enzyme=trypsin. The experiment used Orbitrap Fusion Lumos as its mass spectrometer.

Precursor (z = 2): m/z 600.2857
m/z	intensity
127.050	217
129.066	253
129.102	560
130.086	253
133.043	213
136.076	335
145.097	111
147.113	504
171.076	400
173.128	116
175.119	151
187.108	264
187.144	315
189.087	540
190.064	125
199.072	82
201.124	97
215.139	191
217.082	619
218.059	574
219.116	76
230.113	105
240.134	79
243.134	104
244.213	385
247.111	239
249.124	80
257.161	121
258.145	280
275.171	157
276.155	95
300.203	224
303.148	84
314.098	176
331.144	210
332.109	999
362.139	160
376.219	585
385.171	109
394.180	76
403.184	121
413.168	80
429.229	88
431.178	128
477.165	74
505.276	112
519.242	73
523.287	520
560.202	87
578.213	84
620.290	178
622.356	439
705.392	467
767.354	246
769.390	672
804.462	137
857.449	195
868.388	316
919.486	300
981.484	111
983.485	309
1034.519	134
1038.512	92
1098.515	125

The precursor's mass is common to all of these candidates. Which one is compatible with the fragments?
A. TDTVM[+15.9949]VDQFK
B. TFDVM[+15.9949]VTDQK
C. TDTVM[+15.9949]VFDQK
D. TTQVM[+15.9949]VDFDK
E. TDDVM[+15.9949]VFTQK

E, that is, TDDVM[+15.9949]VFTQK.

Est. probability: 0.99
Labelled peaks: b3 (332.109), y6 (769.390), b2 (217.082), y3 (376.219), y1-H2O (129.102), a2 (189.087), y4 (523.287), y1 (147.113), y6-CH4SO (705.392), y5 (622.356), y8 (983.485), y8-CH4SO (919.486), y2-NH3 (258.145), y1-NH3 (130.086), int(VM[+15.9949]) (247.111), b3-H2O (314.098), int(DVM[+15.9949]) (362.139), y2 (275.171), y7-CH4SO (804.462), y9-CH4SO (1034.519), b4 (431.178), y9 (1098.515), a4 (403.184), y2-H2O (257.161), y4-H2O (505.276), int(TQ) (230.113), b5-H2O (560.202), b5 (578.213), b2-H2O (199.072), b4-H2O (413.168), int(FT) (249.124), int(M[+15.9949]VF) (394.180), int(VM[+15.9949]-CO) (219.116), int(DDVM[+15.9949]) (477.165)
Probable second peptide in the scan: C[+57.0215]GLTFTNEEK (2+, m/z 599.77): b2 (218.059), y2 (276.155), b3 (331.144), y4 (519.242), y5 (620.290), y6 (767.354), y8 (981.484), y9 (1038.512)